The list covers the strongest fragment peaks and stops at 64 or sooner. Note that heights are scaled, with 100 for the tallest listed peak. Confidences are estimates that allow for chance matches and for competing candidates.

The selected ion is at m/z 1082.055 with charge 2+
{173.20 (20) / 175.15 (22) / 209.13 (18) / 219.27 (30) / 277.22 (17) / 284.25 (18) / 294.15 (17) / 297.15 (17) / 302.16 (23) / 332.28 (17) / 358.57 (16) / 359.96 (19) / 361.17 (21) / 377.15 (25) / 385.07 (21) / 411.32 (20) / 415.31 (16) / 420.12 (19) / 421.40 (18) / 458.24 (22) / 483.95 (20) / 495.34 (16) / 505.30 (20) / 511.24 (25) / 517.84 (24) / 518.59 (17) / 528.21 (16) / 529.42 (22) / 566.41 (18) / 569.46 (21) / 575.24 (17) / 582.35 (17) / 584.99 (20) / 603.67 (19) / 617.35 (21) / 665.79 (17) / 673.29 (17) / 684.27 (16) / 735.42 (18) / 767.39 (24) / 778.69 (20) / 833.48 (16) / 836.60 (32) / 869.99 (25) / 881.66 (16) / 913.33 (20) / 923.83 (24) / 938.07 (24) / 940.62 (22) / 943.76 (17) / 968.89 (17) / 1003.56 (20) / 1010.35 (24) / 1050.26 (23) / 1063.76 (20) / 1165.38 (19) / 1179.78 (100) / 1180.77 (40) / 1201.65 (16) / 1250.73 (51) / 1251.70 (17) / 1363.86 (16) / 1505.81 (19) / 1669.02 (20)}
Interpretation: FEM[+15.9949]AYAALAPNLNVIAPWR 0.99
Chemical formula: C101H151N25O26S
Calculated mass: 2162.0983 Da
Matched intensity: 31%
Cleavages seen: 10 of 18
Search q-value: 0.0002
Matched peaks: y1 at 175.15; y2 at 361.17; y3 at 458.24; y4 at 529.42; y10 at 1179.78; y11 at 1250.73; y12 at 1363.86; y14 at 1505.81; y15 at 1669.02; b2 at 277.22; b4 at 495.34; b8 at 913.33; y4-H2O at 511.24; y10 iso1 at 1180.77; y11 iso1 at 1251.70

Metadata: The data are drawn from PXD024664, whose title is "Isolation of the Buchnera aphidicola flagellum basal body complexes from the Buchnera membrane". Sample source (organism): Buchnera aphidicola str. APS (Acyrthosiphon pisum). Experimental condition: strain: APS (symbiont of Acyrthosiphon pisum); material: Buchnera cells isolated from pea aphids; host: Acyrthosiphon pisum line LSR1, 4th instar. Proteins were digested with trypsin. The data come from Orbitrap Fusion. The fragment scans are low resolution (about ±0.5 m/z).